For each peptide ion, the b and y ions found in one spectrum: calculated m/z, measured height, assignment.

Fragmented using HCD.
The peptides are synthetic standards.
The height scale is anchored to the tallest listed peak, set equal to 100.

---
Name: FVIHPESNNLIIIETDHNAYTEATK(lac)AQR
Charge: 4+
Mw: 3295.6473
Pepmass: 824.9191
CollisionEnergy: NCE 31
MZ: [1038.500,1073.542,1017.511,675.378,875.458,175.119,576.296,519.754,1151.584,746.416,374.215,1017.000,976.506,303.178,1079.550,574.331,924.457,1264.668,497.287,839.395,247.144,903.916,1139.569,1210.606,1324.649,1161.082,1044.031,731.358,1362.169,632.838,723.382,338.193,488.757,1041.519,1377.753,373.711,1211.605,462.732,1400.691,975.154,438.233,326.173,1276.127,788.871,287.669,808.073,658.342,1187.106,442.221,360.228,1576.735,1973.013,1619.879,1720.927,1806.825]
height: [100,96,84,80,71,63,62,60,60,55,54,46,40,39,37,37,29,27,26,18,15,15,15,14,13,11,11,11,10,10,9,8,8,8,5,5,5,4,3,3,3,3,2,2,2,2,2,2,2,1,1,1,1,1,1]
assignment: ["b9","y18^2","y26^3","y5","y7","y1","b10^2","b9^2","b10","y6","y3","y17^2","y8","y2","b19^2","y4","b8","b11","b4","y14^2","b2","y15^2","y9","y10","y11","b20^2","b18^2","y12^2","b24^2","b11^2","b6","y5^2","y8^2","b27^3","b12","y6^2","b21^2","b8^2","y24^2","b25^3","y7^2","y8^3","b22^2","y13^2","y4^2","b21^3","b17^3","y20^2","y11^3","b3","y13","b17","b14","b15","y15"]

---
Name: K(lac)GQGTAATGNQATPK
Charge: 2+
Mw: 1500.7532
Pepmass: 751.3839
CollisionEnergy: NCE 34
MZ: [244.166,1116.564,258.145,958.495,386.203,816.421,887.458,715.373,147.113,345.213,1059.543,1301.644,544.309]
height: [100,61,55,52,49,47,42,34,27,26,21,20,10]
assignment: ["y2","y12","b2","y10","b3","y8","y9","y7","y1","y3","y11","y14","y5"]

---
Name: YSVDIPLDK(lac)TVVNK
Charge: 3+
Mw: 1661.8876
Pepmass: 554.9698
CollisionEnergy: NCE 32
MZ: [560.340,261.156,875.483,465.198,360.224,543.314,147.113,459.293,578.282,251.103,1085.620,760.456,675.335,988.567,438.245,280.674,602.808,350.171,552.285,788.419,380.732,230.150,750.419]
height: [100,76,66,62,52,50,45,41,40,39,22,21,12,10,5,4,4,2,2,1,1,1,1]
assignment: ["y5","y2","y7","b4","y3","y9^2","y1","y4","b5","b2","y9","y6","b6","y8","y7^2","y5^2","b10^2","b3","b9^2","b7","y6^2","y4^2","y13^2"]